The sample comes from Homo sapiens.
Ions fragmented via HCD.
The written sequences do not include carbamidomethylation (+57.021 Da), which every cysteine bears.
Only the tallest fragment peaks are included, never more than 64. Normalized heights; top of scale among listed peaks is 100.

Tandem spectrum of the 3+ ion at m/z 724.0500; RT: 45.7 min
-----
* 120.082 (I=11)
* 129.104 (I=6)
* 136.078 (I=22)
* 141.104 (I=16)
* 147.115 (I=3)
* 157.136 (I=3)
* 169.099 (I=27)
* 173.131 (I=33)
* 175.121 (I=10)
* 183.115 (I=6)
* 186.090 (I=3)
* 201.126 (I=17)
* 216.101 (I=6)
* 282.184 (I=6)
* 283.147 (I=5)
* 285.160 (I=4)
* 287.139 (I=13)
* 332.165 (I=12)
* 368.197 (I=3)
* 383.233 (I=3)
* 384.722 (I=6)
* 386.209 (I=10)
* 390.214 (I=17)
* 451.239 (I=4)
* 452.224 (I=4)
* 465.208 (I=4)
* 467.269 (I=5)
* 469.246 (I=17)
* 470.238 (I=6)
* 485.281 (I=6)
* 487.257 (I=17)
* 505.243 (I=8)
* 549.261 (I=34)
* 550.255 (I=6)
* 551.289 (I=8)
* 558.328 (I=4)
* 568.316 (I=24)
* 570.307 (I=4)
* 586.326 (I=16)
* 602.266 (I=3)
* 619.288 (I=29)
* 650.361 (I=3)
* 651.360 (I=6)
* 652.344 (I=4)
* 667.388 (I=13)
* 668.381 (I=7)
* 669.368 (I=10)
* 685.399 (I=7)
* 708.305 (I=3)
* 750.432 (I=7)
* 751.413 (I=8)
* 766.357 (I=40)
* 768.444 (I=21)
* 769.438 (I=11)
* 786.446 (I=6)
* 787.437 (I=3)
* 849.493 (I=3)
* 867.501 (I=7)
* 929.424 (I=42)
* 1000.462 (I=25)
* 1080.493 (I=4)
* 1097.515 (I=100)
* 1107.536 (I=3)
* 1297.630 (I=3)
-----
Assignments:
mz,ion
175.121,y1
390.214,y3
505.243,y4
619.288,y5
766.357,y6
929.424,y7
1000.462,y8
1097.515,y9
549.261,y9++
1297.630,y11
602.266,y5-NH3
1080.493,y9-NH3
141.104,internal PA-CO
169.099,internal PA
173.131,internal TV-CO
183.115,internal TV-H2O
201.126,internal TV
216.101,internal SQ
332.165,internal PAY
708.305,internal PAYFND
120.082,imm(F)
136.078,imm(Y)
Potential peptides:
1. QPVKHAVITVPAYFNDSQR, probability 0.90
Precursor mass error: -2.3 ppm
Species: Homo sapiens
Residues whose order the peaks leave open: Q1-I8, T9-V10, S17-Q18